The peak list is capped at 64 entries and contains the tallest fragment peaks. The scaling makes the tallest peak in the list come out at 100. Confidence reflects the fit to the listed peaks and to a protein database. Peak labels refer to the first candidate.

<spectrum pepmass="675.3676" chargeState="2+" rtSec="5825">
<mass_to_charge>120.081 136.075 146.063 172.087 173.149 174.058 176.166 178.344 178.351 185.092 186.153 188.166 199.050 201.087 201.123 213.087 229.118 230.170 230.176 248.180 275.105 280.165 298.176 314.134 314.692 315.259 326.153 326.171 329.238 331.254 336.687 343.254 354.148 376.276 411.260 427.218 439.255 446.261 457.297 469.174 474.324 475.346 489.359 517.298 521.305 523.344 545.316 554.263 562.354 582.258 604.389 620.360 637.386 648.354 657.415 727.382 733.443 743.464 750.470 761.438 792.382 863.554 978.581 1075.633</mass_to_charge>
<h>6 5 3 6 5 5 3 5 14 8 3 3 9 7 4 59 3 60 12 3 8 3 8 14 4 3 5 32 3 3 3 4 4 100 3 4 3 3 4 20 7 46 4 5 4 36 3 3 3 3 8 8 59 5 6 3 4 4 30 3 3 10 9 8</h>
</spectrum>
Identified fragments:
mz,ion
376.28,y1
523.34,y2
637.39,y3
750.47,y4
863.55,y5
978.58,y6
1075.63,y7
174.06,b1
275.11,b2
620.36,y3-NH3
733.44,y4-NH3
354.15,b3-H2O
469.17,b4-H2O
582.26,b5-H2O
146.06,a1
185.09,PD-CO internal
201.12,DL-CO internal
213.09,PD internal
229.12,DL internal
314.13,TPD internal
326.17,PDL internal
427.22,TPDL internal
439.26,PDLL internal
120.08,Imm-F
230.17,whole tag
Top candidate: [+42.0106]-MTPDLLNFK[+229.1629]
Estimated probability: 99%
Modifications: acetylation on the N-terminus and a TMT 6/10/11-plex tag on K9
Molecular formula: C59[13C]4H101N12[15N]O17S
Calculated mass: 1348.7264 Da
Error: -4.2 ppm
Bond coverage: 8 of 8
Residues the ladder does not order: none

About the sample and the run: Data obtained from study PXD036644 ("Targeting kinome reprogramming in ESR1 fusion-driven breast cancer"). Species listed for the study: Homo sapiens and Mus musculus. Conditions of this sample: material: patient-derived xenograft tumor; clinical group: ER-positive breast cancer; fraction: 05. The digesting enzyme was trypsin. The peptide ions were fragmented by HCD; the mass spectrometer was LTQ Orbitrap.